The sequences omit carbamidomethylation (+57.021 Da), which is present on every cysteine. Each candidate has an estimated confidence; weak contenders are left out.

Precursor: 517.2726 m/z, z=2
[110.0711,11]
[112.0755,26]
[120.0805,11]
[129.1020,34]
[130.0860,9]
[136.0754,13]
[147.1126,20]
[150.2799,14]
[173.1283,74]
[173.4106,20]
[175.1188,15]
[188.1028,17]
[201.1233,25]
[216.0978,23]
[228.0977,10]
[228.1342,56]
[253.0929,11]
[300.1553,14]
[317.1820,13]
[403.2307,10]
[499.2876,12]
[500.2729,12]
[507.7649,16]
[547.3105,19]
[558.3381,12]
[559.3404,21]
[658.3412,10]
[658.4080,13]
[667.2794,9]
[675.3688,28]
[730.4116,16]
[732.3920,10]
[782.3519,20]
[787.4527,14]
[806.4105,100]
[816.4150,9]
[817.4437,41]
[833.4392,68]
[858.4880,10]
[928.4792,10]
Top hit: AK[Formyl]MQASIEK (probable, 85%)
Molecular formula: C43H76N12O15S
Calculated mass: 1032.5274 Da
Share of listed intensity explained: 32%
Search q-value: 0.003
Peak assignments:
y1	147.1126
y5	547.3105
y6	675.3688
y7	806.4105
b2	228.1342
y1-H2O	129.1020
y1-NH3	130.0860
y6-NH3	658.3412

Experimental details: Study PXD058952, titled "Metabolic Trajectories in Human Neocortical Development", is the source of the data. Sample: Homo sapiens. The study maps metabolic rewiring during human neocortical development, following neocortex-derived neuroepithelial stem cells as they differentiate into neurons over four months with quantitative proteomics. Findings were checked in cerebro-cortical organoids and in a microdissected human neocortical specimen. Digested with trypsin. Acquisition details: instrument Orbitrap Fusion, fragmentation HCD.